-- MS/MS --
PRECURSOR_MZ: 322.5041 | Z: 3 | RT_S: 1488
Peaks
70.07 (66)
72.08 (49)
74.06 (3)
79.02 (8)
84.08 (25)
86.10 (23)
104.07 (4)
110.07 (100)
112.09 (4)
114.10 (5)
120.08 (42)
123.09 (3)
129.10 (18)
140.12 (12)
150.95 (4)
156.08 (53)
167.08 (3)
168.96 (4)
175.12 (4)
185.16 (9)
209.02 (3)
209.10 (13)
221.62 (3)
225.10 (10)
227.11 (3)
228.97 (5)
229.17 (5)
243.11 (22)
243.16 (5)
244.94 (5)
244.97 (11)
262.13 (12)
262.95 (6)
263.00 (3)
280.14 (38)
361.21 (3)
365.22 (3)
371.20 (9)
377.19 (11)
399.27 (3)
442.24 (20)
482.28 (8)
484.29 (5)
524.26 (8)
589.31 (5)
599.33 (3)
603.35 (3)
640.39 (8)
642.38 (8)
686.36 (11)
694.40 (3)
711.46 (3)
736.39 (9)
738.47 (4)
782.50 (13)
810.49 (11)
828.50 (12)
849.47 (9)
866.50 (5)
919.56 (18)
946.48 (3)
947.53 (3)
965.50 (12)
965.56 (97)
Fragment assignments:
156.08 → y1 +H
243.11 → y2 +S
371.20 → y3 +K
442.24 → y4 +A
221.62 → y4 2+
589.31 → y5 +F
686.36 → y6 +P
209.10 → b2 +HA
280.14 → b3 +A
377.19 → b4 +P
524.26 → b5 +F
225.10 → y2-H2O
262.13 → b3-H2O
965.50 → precursor
70.07 → P immonium
84.08 → K-NH3 immonium
110.07 → H immonium
120.08 → F immonium
Candidates, best first:
#1 HAAPFAKSH	99%
Modifications: none | Error: +2.7 ppm | Share of listed intensity explained: 52% | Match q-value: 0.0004 | Organism: Homo sapiens | Neutral mass: 964.490 Da

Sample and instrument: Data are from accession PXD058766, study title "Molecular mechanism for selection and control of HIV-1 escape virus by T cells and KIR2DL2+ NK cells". Species in the dataset: Homo sapiens and Human immunodeficiency virus 1. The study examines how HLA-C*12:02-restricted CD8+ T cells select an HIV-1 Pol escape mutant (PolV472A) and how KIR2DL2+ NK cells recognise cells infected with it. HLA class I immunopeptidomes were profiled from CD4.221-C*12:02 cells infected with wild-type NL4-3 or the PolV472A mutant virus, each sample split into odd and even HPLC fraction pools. Recorded for this sample: strain: CD4.221-C*12:02; material: B lymphoblastoid cells; treatment: HIV-1 NL4-3 PolV472A infection; genotype: virus Pol V472A mutant; time: 3 days post infection; extract: HLA class I peptides (W6/32 immunoprecipitation); fraction: even fraction pool. Keep in mind that nobody digested this sample with a protease before measuring it. Run on Q Exactive HF.